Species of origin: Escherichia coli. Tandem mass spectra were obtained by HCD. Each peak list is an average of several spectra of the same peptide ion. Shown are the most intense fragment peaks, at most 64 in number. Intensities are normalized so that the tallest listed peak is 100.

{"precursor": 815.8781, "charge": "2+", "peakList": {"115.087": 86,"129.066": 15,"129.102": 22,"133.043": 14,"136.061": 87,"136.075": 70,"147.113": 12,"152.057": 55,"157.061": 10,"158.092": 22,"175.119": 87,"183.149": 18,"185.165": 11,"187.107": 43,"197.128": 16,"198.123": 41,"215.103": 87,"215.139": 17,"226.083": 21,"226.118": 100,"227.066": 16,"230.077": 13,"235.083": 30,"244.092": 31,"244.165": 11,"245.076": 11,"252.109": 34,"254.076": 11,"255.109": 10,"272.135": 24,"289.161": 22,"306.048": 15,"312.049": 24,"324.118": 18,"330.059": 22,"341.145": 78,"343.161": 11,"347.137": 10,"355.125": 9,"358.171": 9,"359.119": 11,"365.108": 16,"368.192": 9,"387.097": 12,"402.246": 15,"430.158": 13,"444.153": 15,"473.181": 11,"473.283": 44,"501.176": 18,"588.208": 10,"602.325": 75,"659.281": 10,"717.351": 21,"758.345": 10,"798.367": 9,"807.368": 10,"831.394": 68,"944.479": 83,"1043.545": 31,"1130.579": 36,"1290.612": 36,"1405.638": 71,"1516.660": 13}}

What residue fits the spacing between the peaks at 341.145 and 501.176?
Taking the difference yields 160.031, in agreement with cysteine (C) with carbamidomethylation, residue mass 160.031.

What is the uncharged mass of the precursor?
Take the m/z, subtract 1.00728, multiply what remains by 2, and you get 1629.742 Da.

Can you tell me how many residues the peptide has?
The peptide has 14 residues.

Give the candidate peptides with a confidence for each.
{"PQDC[Carbamidomethyl]SVINDEALNR": 0.99}

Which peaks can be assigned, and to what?
b2 226.118, y1 175.119, y8 944.479, b3 341.145, y5 602.325, y12 1405.638, y7 831.394, y4 473.283, internal SV 187.107, a2 198.123, y11 1290.612, y10 1130.579, y9 1043.545, internal QD 244.092, y2-17 272.135, y1-17 158.092, y2 289.161, y6 717.351, b3-17 324.118, b4 501.176, internal DE-18 227.066, y3 402.246, imm C(cam) 133.043, internal ND 230.077, y13-17 1516.660, internal NDEA 430.158, internal NDE 359.119, a4 473.181, internal IND 343.161, internal DE 245.076, b5 588.208, parent-17^2+ 807.368, internal C[Carbamidomethyl]SV 347.137, y13-18^2+ 758.345

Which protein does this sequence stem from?
Putative glucose-6-phosphate 1-epimerase (yeaD, P39173), residues 214 to 227.

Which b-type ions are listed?
b2, b3, b4 and b5.

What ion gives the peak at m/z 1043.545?
That peak, m/z 1043.545, is y9: the last 9 residues (VINDEALNR), charge 1+.